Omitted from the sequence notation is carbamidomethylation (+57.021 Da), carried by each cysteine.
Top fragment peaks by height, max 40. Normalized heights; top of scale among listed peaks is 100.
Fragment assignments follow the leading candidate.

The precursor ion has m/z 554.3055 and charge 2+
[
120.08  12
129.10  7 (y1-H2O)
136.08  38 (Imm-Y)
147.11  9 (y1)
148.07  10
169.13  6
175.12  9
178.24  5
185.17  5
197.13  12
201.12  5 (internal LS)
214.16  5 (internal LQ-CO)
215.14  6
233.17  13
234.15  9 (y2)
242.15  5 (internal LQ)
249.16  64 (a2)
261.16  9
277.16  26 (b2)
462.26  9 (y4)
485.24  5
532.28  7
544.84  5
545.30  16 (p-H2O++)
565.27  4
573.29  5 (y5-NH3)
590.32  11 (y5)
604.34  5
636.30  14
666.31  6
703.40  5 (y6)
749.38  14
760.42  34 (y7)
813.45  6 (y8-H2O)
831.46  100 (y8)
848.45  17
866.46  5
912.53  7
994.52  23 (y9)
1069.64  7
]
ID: LYAGLQDLSK - 0.99
Formula: C50H82N12O16
Precursor error: -0.7 ppm
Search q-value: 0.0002
Protein: Spectrin beta chain (unc-70, E0AHA7)
Residues: 1738-1747
Neutral mass: 1106.596 Da
Residues whose order the peaks leave open: D7-L8

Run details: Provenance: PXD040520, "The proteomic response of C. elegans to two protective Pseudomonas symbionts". Species of origin: Caenorhabditis elegans. Protein cleavage by trypsin. Precursors were fragmented using HCD; instrument: Orbitrap Fusion Lumos.